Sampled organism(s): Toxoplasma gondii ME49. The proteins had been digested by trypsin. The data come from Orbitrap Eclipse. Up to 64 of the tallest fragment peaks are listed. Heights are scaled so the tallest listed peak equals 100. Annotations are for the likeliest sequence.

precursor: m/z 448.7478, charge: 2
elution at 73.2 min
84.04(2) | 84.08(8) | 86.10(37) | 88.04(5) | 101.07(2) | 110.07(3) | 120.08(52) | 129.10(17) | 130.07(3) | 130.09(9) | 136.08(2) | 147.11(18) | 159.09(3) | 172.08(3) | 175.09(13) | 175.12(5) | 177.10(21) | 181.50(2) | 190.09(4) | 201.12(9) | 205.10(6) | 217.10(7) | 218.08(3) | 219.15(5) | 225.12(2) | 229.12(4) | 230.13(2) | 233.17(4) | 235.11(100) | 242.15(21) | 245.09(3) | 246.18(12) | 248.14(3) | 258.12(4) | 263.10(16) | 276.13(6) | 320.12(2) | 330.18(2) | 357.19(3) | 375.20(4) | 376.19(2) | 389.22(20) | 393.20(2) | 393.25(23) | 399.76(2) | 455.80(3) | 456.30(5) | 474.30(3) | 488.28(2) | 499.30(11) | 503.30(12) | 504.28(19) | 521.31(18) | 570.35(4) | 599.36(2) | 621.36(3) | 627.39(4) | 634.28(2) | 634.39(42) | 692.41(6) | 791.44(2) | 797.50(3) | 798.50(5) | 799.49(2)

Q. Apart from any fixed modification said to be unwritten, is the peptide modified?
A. No reportable modification.

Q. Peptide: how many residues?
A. A total of 7 residues.

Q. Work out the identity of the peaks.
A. Q-NH3 immonium = 84.04, K-NH3 immonium = 84.08, L/I immonium = 86.10, a_1+ = 88.04, Q immonium = 101.07, F immonium = 120.08, y_1-H2O+ = 129.10, y_1-NH3+ = 130.09, y_1+ = 147.11, a_2+ = 235.11, internal IQ = 242.15, b_2-H2O+ = 245.09, y_2+ = 246.18, internal QF-CO = 248.14, b_2+ = 263.10, internal QF = 276.13, internal QFV = 375.20, b_3+ = 376.19, internal FIQ = 389.22, y_3+ = 393.25, internal IQFV = 488.28, y_4-H2O+ = 503.30, y_4-NH3+ = 504.28, y_4+ = 521.31, y_5+ = 634.39

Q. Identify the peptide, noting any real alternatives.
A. DFIQFVK
Confidence: confident, 99%
Next best: -

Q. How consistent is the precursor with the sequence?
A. By calculation the m/z is 448.7475, which means an error of +0.8 ppm.